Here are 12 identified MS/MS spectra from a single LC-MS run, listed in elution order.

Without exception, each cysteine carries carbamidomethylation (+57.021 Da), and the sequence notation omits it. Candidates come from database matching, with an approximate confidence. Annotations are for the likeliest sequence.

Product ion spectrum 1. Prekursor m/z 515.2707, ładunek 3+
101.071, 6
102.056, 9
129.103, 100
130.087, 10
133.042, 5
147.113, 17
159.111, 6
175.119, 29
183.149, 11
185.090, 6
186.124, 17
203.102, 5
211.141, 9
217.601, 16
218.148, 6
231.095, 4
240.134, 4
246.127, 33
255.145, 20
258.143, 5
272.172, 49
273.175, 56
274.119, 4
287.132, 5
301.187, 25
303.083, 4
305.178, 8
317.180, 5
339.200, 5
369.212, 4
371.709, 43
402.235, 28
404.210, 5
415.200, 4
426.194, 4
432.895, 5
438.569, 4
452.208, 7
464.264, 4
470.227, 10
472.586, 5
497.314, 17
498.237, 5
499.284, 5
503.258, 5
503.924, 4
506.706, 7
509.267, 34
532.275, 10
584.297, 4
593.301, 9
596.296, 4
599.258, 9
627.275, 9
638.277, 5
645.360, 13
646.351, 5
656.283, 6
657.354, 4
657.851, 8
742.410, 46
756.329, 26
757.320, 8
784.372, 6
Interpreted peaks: 147.11 is y1 +K, 404.21 is y3 +QE, 532.28 is y4 +Q, 645.36 is y5 +L, 742.41 is y6 +P, 371.71 is y6(2+), 464.26 is y8(2+) +GK, 593.30 is y10(2+) +EE, 657.35 is y11(2+) +K, 438.57 is y11(3+), 231.10 is b2 +ET, 129.10 is y1-H2O, 130.09 is y1-NH3, 258.14 is y2-H2O, 584.30 is y10-H2O(2+), 470.23 is b4-H2O, 599.26 is b5-H2O, 656.28 is b6-H2O, 784.37 is b7-H2O, 102.06 is a1, 203.10 is a2, 509.27 is prec-H2O(3+), 339.20 is internal PLQ, 101.07 is immonium Q
Top candidate: ETKEEGKPLQQEK [99%]

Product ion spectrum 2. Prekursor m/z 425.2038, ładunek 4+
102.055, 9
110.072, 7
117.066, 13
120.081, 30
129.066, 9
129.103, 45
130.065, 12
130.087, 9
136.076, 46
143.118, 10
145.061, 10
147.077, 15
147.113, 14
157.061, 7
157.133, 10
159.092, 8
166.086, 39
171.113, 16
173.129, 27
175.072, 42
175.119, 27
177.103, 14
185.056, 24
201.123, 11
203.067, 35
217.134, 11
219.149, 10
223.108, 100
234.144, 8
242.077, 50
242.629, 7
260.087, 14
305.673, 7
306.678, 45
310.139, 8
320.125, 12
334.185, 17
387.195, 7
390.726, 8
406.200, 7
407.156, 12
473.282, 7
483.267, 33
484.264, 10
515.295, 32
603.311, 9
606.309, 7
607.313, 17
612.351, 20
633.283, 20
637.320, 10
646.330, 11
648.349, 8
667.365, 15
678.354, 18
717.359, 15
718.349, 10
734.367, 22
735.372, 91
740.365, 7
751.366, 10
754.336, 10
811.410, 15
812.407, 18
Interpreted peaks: 147.11 is y1 +K, 515.30 is y4 +PDR, 612.35 is y5 +P, 306.68 is y5(2+), 175.07 is b2 +SS, 129.10 is y1-H2O, 130.09 is y1-NH3, 157.06 is b2-H2O, 147.08 is a2, 102.06 is immonium E, 110.07 is immonium H, 159.09 is immonium W
Top candidate: SSTEKHDWDPPDRK [90%]

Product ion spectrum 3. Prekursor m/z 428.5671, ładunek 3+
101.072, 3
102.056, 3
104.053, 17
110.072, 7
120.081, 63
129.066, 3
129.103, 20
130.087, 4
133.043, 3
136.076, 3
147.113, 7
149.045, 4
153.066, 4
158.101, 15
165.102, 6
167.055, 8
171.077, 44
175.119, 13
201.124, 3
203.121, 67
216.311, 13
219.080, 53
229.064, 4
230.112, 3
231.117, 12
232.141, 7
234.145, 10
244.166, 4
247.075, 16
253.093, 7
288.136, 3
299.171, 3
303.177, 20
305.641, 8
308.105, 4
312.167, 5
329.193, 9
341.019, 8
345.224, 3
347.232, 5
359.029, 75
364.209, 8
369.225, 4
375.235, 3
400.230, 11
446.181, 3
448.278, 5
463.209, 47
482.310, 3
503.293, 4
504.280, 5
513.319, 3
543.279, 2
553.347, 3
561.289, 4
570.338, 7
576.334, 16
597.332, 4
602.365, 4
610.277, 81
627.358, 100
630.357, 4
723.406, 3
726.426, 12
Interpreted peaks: 147.11 is y1 +K, 234.15 is y2 +S, 347.23 is y3 +L, 448.28 is y4 +T, 576.33 is y6 +GA, 723.41 is y7 +F, 561.29 is b5, 129.10 is y1-H2O, 130.09 is y1-NH3, 543.28 is b5-H2O, 102.06 is immonium E, 120.08 is immonium F
Top candidate: TKETTFGATLSK [90%]

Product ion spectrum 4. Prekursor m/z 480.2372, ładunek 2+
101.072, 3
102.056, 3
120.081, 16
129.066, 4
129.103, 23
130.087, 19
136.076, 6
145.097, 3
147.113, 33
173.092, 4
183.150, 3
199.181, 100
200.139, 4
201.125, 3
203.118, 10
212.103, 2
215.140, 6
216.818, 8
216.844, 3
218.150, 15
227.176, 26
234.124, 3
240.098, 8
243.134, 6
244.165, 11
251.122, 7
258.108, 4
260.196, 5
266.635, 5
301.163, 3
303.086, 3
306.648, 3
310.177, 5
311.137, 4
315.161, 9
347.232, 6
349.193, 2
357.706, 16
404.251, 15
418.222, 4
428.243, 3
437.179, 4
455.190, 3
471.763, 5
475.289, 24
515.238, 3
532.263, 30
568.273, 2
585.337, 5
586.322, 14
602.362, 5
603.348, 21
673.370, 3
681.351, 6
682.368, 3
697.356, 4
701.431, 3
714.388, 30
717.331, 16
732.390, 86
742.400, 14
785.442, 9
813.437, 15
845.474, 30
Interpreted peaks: 147.11 is y1 +K, 310.18 is y2 +Y, 681.35 is y6, 129.10 is y1-H2O, 130.09 is y1-NH3, 251.12 is a2, 120.08 is immonium F, 136.08 is immonium Y
Top candidate: FMNSAVYK [90%]
Probable co-eluting peptide: LLEQAGSLK (2+), giving 227.18 is b2, 260.20 is y2, 347.23 is y3, 404.25 is y4, 475.29 is y5, 603.35 is y6, 732.39 is y7, 845.47 is y8

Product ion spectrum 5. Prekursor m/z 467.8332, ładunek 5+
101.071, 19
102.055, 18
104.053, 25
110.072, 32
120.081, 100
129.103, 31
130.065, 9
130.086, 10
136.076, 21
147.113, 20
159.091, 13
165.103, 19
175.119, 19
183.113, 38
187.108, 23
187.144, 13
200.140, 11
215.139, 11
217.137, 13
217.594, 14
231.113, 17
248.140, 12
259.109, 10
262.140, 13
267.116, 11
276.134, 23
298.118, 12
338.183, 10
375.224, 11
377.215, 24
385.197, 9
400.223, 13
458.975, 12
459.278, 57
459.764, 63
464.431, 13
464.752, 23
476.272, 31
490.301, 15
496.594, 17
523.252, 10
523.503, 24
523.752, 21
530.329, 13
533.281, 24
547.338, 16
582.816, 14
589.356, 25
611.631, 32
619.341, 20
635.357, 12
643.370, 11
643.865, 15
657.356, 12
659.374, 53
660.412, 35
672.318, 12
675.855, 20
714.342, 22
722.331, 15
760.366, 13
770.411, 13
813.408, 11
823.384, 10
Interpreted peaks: 175.12 is y1 +R, 464.75 is y8(2+), 533.28 is y9(2+) +H, 582.82 is y10(2+) +V, 675.86 is y11(2+) +W, 496.59 is y12(3+) +H, 611.63 is y15(3+) +SEE, 338.18 is b3-H2O, 101.07 is a1, 200.14 is a2, 464.43 is prec-NH3(5+), 102.06 is immonium E, 110.07 is immonium H, 120.08 is immonium F, 159.09 is immonium W
Top candidate: QVQFSEEHWVHESGRPVQR [90%]

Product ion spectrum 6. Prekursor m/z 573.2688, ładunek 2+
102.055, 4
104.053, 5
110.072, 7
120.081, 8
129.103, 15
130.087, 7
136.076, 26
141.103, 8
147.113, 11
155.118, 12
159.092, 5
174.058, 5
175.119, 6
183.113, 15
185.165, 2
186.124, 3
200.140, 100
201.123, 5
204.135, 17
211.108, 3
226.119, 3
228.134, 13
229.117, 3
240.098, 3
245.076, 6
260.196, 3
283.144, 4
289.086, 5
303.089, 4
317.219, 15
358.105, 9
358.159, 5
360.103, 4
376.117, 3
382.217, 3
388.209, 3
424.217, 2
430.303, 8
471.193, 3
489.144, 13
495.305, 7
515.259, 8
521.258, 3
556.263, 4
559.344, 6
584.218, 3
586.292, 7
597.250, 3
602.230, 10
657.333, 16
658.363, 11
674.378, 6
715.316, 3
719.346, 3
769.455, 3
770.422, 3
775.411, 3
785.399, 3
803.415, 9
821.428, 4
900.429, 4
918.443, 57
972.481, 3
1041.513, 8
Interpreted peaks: 175.12 is y1 +R, 515.26 is y4 +PQD, 586.29 is y5 +A, 657.33 is y6 +A, 770.42 is y7 +L, 972.48 is y9 +DS, 174.06 is b1 +[Acetyl]-M, 289.09 is b2 +D, 376.12 is b3 +S, 358.11 is b3-H2O, 471.19 is b4-H2O, 104.05 is immonium M
Top candidate: [Acetyl]-MDSLAAPQDR [90%]

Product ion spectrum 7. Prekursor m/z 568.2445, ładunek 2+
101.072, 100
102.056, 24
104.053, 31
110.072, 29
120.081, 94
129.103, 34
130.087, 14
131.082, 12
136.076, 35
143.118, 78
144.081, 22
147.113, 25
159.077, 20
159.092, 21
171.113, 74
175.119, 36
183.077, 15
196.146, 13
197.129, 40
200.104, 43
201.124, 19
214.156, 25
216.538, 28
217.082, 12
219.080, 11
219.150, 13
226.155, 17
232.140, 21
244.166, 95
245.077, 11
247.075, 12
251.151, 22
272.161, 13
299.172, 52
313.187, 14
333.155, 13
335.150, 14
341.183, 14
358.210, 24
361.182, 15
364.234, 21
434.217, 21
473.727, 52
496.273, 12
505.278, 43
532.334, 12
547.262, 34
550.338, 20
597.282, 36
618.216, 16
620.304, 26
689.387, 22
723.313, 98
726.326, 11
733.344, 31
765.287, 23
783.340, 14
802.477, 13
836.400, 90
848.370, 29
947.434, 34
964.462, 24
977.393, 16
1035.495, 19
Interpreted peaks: 175.12 is y1 +R, 232.14 is y2 +G, 361.18 is y3 +E, 547.26 is y4 +W, 733.34 is y5 +W, 848.37 is y6 +D, 159.08 is b2 +AS, 131.08 is a2, 102.06 is immonium E, 159.09 is immonium W
Top candidate: ASEDWWEGR [90%]

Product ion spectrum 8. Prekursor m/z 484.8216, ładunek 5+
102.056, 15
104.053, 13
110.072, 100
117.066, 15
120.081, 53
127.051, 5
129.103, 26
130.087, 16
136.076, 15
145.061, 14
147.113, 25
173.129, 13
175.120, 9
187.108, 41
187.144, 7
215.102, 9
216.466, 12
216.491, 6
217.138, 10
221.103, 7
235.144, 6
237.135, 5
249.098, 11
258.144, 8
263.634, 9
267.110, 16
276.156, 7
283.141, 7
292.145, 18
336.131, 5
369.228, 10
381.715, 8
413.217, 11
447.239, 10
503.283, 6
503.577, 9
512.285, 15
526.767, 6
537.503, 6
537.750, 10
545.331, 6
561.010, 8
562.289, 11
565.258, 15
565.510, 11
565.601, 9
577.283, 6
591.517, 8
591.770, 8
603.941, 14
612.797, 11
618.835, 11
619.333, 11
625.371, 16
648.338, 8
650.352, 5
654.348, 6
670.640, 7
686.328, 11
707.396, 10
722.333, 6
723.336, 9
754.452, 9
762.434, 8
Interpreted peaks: 147.11 is y1 +K, 276.16 is y2 +E, 413.22 is y3 +H, 512.29 is y4 +V, 625.37 is y5 +I, 762.43 is y6 +H, 381.72 is y6(2+), 447.24 is y7(2+) +M, 577.28 is y9(2+) +ME, 612.80 is y10(2+) +A, 686.33 is y11(2+) +F, 503.58 is y12(3+) +H, 565.60 is y14(3+) +GE, 603.94 is y15(3+) +D, 670.64 is y17(3+) +SL, 145.06 is b2 +GS, 129.10 is y1-H2O, 130.09 is y1-NH3, 258.14 is y2-H2O, 127.05 is b2-H2O, 117.07 is a2, 237.14 is internal VH, 249.10 is internal EH-H2O, 267.11 is internal EH, 102.06 is immonium E, 104.05 is immonium M, 110.07 is immonium H, 120.08 is immonium F
Top candidate: GSEHSLDGEHFAMEMHIVHEK [99%]

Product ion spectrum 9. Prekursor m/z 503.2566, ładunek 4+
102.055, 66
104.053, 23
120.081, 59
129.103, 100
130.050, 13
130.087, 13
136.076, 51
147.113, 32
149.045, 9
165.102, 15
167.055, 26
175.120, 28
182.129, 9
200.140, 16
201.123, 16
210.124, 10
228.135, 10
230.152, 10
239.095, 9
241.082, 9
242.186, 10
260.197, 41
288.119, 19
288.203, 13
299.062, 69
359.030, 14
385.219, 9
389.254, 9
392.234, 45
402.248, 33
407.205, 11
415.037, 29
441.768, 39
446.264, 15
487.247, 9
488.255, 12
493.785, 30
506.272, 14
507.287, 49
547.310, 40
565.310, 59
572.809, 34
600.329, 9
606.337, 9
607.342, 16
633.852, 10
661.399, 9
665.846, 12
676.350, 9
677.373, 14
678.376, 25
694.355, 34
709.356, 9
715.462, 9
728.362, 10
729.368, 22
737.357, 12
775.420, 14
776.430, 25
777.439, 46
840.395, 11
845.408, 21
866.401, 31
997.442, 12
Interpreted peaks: 175.12 is y1 +R, 130.09 is y3(3+) +GR, 392.23 is y8(2+), 441.77 is y9(2+) +V, 507.29 is y10(2+) +M, 572.81 is y11(2+) +M, 665.85 is y13(2+) +GE, 709.36 is y14(2+) +S, 407.21 is b3 +RSY, 506.27 is b4 +V, 737.36 is b7 +SSG, 866.40 is b8 +E, 997.44 is b9 +M, 840.40 is b17(2+), 228.14 is internal GGL, 102.06 is immonium E, 104.05 is immonium M, 136.08 is immonium Y
Top candidate: RSYVSSGEMMVGGLAPGRR [99%]

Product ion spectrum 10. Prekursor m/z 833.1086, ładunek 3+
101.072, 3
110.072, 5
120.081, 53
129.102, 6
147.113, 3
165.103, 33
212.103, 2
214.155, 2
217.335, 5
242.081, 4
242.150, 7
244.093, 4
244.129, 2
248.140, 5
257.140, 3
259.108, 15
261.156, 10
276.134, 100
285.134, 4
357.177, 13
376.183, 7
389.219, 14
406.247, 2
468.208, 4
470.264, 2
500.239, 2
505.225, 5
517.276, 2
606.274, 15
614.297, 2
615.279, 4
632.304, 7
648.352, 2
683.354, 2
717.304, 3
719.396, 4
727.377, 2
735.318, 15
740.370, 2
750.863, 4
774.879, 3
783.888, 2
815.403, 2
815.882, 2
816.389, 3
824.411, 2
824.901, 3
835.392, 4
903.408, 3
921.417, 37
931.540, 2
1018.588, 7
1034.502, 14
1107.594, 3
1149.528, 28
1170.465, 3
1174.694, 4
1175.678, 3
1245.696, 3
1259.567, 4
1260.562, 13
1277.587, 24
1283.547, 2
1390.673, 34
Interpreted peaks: 147.11 is y1 +K, 648.35 is y6, 719.40 is y7 +A, 931.54 is y9 +VI, 1018.59 is y10 +S, 1245.70 is y13 +AGV, 285.13 is b2 +HF, 740.37 is b15(2+), 783.89 is b16(2+) +S, 129.10 is y1-H2O, 244.13 is y2-H2O, 774.88 is b16-H2O(2+), 824.41 is b17-H2O(2+), 824.90 is b17-NH3(2+), 257.14 is a2, 110.07 is immonium H, 120.08 is immonium F
Top candidate: HFNTGPKPNSTAAGVSVIATTALDK [90%]
Probable co-eluting peptide: FQIQDISVETEDNK (2+), giving 261.16 is y2, 276.13 is b2, 376.18 is y3, 389.22 is b3, 505.23 is y4, 517.28 is b4, 606.27 is y5, 632.30 is b5, 735.32 is y6, 921.42 is y8, 1034.50 is y9, 1149.53 is y10, 1277.59 is y11, 1390.67 is y12

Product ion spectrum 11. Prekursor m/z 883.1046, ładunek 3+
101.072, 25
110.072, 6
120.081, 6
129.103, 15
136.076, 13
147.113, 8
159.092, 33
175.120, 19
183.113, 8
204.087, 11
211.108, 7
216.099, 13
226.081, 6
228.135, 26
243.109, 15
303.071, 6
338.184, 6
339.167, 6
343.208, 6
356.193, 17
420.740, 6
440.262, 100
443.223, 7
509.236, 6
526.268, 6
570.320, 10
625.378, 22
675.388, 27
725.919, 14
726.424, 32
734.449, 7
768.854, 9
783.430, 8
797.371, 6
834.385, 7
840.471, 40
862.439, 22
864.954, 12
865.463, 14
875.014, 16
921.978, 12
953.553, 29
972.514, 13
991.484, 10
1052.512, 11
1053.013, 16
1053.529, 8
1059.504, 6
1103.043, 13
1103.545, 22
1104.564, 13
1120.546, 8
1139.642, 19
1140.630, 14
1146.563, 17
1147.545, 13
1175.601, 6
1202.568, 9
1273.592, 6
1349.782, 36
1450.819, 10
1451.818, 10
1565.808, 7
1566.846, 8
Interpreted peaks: 175.12 is y1 +R, 343.21 is y3 +PA, 440.26 is y4 +P, 625.38 is y6 +GK, 726.42 is y7 +T, 840.47 is y8 +N, 420.74 is y8(2+), 953.55 is y9 +L, 1139.64 is y10 +W, 570.32 is y10(2+), 1349.78 is y12 +PL, 675.39 is y12(2+), 1450.82 is y13 +T, 725.92 is y13(2+), 783.43 is y14(2+) +D, 864.95 is y15(2+) +Y, 921.98 is y16(2+) +N, 972.51 is y17(2+) +T, 1052.51 is y18(2+) +C, 1103.04 is y19(2+) +T, 1146.56 is y20(2+) +S, 228.14 is b2 +LN, 356.19 is b3 +Q, 443.22 is b4 +S, 211.11 is b2-NH3, 338.18 is b3-H2O, 339.17 is b3-NH3, 526.27 is b5-H2O, 216.10 is internal QS, 243.11 is internal NQ, 101.07 is immonium Q, 136.08 is immonium Y, 159.09 is immonium W, 865.46 is y15(2+) M+1, 1053.01 is y18(2+) M+1, 1103.55 is y19(2+) M+1, 1451.82 is y13 M+1
Top candidate: LNQSTCTNYDTPLWLNTGKPPAR [99%]

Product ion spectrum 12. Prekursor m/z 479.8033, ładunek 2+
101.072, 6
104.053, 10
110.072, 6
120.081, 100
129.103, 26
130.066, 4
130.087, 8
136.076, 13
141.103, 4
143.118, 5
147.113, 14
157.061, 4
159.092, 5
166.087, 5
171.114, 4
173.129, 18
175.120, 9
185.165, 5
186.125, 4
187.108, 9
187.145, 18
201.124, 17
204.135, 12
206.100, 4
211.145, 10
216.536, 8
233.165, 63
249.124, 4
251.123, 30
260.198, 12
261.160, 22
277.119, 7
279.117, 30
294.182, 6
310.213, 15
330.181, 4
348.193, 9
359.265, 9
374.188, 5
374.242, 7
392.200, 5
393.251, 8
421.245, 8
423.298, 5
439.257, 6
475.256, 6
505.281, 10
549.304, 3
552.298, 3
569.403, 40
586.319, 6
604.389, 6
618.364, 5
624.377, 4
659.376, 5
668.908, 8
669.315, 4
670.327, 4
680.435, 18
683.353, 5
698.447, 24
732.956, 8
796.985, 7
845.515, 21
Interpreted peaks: 147.11 is y1 +K, 260.20 is y2 +I, 359.27 is y3 +V, 569.40 is y5 +PL, 698.45 is y6 +E, 845.52 is y7 +F, 261.16 is b2 +LF, 129.10 is y1-H2O, 130.09 is y1-NH3, 680.44 is y6-H2O, 233.17 is a2, 211.15 is internal PL, 249.12 is internal FE-CO, 277.12 is internal FE, 310.21 is internal PLV, 423.30 is internal PLVI, 439.26 is internal EPLV, 120.08 is immonium F
Top candidate: LFEPLVIK [99%]

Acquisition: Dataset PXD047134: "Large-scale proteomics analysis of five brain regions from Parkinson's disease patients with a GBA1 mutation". The sample analysed here came from Homo sapiens. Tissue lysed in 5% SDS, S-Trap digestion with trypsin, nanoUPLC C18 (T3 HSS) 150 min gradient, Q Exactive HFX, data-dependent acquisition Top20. Sample details: material: brain tissue; clinical group: idiopathic Parkinson's disease. The sample was digested using trypsin. Precursors were fragmented using HCD.